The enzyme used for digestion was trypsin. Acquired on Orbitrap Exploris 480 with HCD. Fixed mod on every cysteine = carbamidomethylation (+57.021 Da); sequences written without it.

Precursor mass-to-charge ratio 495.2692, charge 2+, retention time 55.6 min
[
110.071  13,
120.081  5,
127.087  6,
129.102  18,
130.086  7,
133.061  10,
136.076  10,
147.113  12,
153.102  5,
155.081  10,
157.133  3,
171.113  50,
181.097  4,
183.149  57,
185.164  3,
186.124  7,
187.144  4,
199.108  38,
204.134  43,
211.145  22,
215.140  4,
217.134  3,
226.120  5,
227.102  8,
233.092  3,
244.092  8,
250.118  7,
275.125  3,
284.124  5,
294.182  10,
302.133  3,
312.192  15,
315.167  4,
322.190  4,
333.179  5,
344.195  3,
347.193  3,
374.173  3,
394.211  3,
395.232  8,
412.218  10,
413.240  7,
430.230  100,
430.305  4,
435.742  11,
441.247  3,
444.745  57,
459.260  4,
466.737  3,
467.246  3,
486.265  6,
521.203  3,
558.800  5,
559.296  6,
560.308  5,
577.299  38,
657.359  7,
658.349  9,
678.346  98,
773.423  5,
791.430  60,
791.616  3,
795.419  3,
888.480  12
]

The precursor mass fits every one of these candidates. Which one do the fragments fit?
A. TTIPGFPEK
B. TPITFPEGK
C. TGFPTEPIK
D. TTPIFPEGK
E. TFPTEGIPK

The answer is B. b and y ions with a match: 5 for A, 14 for B, 3 for C, 10 for D and 3 for E.

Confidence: 99%
Fragment matches:
mz,ion
120.081,immonium F
129.102,y(1)-H2O
130.086,y(1)-NH3
147.113,y(1)
171.113,a(2)
181.097,b(2)-H2O
183.149,int. PI-CO
186.124,y(2)-H2O
187.144,int. IT-CO
199.108,b(2)
204.134,y(2)
211.145,int. PI
215.140,int. IT
227.102,int. PE
284.124,int. PEG
294.182,b(3)-H2O
312.192,b(3)
315.167,y(3)-H2O
333.179,y(3)
374.173,int. FPE
395.232,b(4)-H2O
412.218,y(4)-H2O
413.240,b(4)
430.230,y(4)
435.742,y(8)-H2O(2+)
444.745,y(8)(2+)
459.260,int. PITF
486.265,parent-H2O(2+)
560.308,b(5)
577.299,y(5)
657.359,b(6)
678.346,y(6)
773.423,y(7)-H2O
791.430,y(7)
888.480,y(8)